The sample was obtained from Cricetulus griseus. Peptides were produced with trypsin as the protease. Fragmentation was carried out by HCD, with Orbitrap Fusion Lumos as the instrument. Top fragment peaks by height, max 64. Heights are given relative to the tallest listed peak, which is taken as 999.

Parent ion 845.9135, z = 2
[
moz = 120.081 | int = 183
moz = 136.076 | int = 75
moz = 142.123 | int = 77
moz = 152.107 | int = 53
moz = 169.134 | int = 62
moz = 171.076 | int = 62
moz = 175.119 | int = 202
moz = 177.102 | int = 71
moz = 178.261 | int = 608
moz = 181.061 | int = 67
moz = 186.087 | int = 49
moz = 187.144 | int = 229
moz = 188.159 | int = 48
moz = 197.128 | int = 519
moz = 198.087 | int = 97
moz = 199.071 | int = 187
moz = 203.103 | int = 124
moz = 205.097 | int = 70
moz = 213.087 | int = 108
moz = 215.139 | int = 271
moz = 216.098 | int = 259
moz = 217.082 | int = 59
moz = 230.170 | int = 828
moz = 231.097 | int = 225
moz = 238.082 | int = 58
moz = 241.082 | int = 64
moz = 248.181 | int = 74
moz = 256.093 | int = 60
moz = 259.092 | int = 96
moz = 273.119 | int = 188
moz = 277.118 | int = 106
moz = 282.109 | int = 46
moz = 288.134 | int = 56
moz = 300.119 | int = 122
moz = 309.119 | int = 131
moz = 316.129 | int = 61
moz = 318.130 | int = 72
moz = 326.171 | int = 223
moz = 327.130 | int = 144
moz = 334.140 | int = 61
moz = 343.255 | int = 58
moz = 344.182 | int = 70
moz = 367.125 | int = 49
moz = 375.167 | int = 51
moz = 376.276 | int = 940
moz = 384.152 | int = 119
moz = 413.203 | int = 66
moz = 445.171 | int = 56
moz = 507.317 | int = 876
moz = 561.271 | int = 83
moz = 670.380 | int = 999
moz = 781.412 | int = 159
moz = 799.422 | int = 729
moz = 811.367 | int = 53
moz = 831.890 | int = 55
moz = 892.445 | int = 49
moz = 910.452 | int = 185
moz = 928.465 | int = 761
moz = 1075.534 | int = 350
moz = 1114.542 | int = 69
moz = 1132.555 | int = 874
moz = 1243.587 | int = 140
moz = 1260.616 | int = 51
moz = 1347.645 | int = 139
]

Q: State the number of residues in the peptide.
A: 12 residues long.

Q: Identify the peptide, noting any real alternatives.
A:
* LTESQGFEEYMK[+229.1629], probability 0.99

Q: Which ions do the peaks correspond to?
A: {"120.081": "F immonium", "136.076": "Y immonium", "177.102": "int GF-CO", "186.087": "int QG", "187.144": "a2", "197.128": "b2-H2O", "198.087": "int SQ-H2O", "199.071": "int ES-H2O", "203.103": "int TE-CO", "205.097": "int GF", "213.087": "int TE-H2O", "215.139": "b2", "216.098": "int SQ", "217.082": "int ES", "230.170": "cleaved tag", "231.097": "int TE", "241.082": "int EE-H2O", "259.092": "int EE", "273.119": "int SQG", "277.118": "int FE", "300.119": "int TES-H2O", "316.129": "int GFE-H2O", "318.130": "int TES", "326.171": "b3-H2O", "334.140": "int GFE", "344.182": "b3", "376.276": "y1", "413.203": "b4-H2O", "507.317": "y2", "670.380": "y3", "781.412": "y4-H2O", "799.422": "y4", "910.452": "y5-H2O", "928.465": "y5", "1075.534": "y6", "1114.542": "y7-H2O", "1132.555": "y7", "1243.587": "y8-NH3", "1260.616": "y8", "1347.645": "y9"}

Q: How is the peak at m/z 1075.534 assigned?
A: m/z 1075.534 represents y6, namely the last 6 residues (FEEYMK), charge 1+.

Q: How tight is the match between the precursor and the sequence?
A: Calculation gives m/z 845.9134, hence an error of +0.1 ppm.

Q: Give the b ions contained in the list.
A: b2 and b3.